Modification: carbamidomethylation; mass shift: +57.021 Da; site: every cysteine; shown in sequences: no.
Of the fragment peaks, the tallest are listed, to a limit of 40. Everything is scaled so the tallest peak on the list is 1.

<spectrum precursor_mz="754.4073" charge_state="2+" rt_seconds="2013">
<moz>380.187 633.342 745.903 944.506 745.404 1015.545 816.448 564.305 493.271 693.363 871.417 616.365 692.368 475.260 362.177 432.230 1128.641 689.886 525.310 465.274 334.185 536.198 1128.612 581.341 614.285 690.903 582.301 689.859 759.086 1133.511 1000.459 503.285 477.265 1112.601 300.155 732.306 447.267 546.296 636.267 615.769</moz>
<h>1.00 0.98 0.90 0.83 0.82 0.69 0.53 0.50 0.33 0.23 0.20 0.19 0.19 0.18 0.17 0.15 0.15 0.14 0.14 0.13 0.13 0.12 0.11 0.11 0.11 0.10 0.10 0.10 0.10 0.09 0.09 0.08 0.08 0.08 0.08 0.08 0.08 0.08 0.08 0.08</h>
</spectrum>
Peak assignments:
m/z 362.177: b3-H2O
m/z 380.187: b3
m/z 465.274: a4
m/z 475.260: b4-H2O
m/z 493.271: b4
m/z 503.285: y4
m/z 546.296: b5-H2O
m/z 564.305: b5
m/z 616.365: y5
m/z 633.342: y11²⁺
m/z 689.886: y12²⁺
m/z 692.368: b6
m/z 745.404: parent-H2O²⁺
m/z 745.903: parent-NH3²⁺
m/z 816.448: y7
m/z 944.506: y8
m/z 1015.545: y9
m/z 1128.641: y10
Proposed sequence: ELHLAQAEIQSLR
Confidence in the match: 99%
Modifications: none | Elemental formula: C65H110N20O21 | Share of listed intensity explained: 77% | Bond coverage: 8 of 12 | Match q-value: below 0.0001 | Neutral mass: 1506.800 Da | Residues the ladder does not order: A7-E8, Q10-R13

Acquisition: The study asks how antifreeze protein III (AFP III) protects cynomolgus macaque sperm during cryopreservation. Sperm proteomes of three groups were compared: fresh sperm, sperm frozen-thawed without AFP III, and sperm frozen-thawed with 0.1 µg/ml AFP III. The sample: organism: Macaca fascicularis; material: sperm. Protease used: trypsin. The measurements were made on timsTOF Pro.